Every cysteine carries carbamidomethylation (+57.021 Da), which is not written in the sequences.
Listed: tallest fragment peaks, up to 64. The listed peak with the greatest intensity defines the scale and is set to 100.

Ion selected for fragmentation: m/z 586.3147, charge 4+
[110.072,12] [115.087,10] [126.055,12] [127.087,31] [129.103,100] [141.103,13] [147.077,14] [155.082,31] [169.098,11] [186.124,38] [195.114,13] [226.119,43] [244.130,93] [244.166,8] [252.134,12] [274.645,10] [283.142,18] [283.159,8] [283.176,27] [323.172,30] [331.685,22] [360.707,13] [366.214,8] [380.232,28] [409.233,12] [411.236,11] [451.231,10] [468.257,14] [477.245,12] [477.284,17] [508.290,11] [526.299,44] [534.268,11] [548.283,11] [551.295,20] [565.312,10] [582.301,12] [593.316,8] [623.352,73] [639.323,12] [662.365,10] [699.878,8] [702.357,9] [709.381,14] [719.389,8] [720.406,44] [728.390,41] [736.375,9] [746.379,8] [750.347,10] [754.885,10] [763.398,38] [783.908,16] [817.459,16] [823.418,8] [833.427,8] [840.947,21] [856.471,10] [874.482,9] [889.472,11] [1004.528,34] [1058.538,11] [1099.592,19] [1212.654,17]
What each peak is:
244.166	y2
526.299	y5
623.352	y6
720.406	y7
360.707	y7++
840.947	y17++
889.472	y18++
593.316	y18+++
283.142	b3
411.236	b4
468.257	b5
565.312	b6
283.159	b6++
662.365	b7
331.685	b7++
856.471	b9
719.389	b15++
129.103	y1-H2O
783.908	y16-NH3++
451.231	b5-NH3
226.119	b5-NH3++
548.283	b6-NH3
274.645	b6-NH3++
323.172	b7-NH3++
252.134	internal GPP
283.176	internal PKG
380.232	internal PKGP
477.245	internal PPPGQ
477.284	internal PKGPP
508.290	internal PGQPK
582.301	internal PKNGGQ
Sequence: GQPKGPPPPGQPKNGGQPPPGQPK
P(correct): 90%
Alternative assignments: none found
Modified residues: none
Calculated mass: 2341.2291 Da
Precursor mass error: +0.2 ppm
Share of listed intensity explained: 53%
Bond coverage: 11 of 23

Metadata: The sample comes from Homo sapiens. Conditions of this sample: material: stimulated saliva; extract: LysC and trypsin digest; method: nano-LC C18 reversed phase, Q Exactive HF, top12 DDA HCD. Fragmented by HCD.